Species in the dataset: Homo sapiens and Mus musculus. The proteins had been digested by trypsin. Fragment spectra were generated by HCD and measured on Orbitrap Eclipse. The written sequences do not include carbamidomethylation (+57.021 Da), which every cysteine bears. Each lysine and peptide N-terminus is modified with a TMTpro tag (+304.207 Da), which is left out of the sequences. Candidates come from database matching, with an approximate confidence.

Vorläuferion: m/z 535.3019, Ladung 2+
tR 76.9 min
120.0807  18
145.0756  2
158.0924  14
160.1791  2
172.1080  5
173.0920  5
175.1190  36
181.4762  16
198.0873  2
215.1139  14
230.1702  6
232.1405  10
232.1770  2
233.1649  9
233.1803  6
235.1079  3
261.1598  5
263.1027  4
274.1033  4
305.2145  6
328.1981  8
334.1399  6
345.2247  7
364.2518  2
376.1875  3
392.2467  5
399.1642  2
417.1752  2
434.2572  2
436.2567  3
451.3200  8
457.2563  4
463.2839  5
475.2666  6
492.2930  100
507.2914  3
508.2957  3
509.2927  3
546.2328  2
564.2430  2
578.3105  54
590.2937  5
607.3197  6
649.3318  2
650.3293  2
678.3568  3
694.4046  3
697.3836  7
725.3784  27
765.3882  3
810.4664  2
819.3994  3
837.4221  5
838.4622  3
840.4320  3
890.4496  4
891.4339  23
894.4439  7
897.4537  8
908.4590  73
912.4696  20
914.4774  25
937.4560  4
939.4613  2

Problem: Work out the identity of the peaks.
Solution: 175.12 (y1), 232.14 (y2), 345.22 (y3), 492.29 (y4), 607.32 (y5), 678.36 (y6), 392.25 (b1), 463.28 (b2), 578.31 (b3), 725.38 (b4), 838.46 (b5), 158.09 (y1-NH3), 215.11 (y2-NH3), 328.20 (y3-NH3), 475.27 (y4-NH3), 590.29 (y5-NH3), 364.25 (a1), 697.38 (a4), 810.47 (a5), 233.16 (int. FL-CO), 235.11 (int. DF-CO), 261.16 (int. FL), 263.10 (int. DF), 334.14 (int. ADF), 376.19 (int. DFL), 120.08 (imm. F), 305.21 (tag ion)

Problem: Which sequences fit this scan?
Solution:
1. SADFLGR (99%)

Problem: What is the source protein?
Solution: Multiple C2 and transmembrane domain-containing protein 1 (Mctp1, E9PV86, Mus musculus), residues 652 to 658.

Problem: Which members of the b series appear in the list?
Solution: b1, b2, b3, b4 and b5.

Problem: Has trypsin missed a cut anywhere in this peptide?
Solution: Zero missed sites.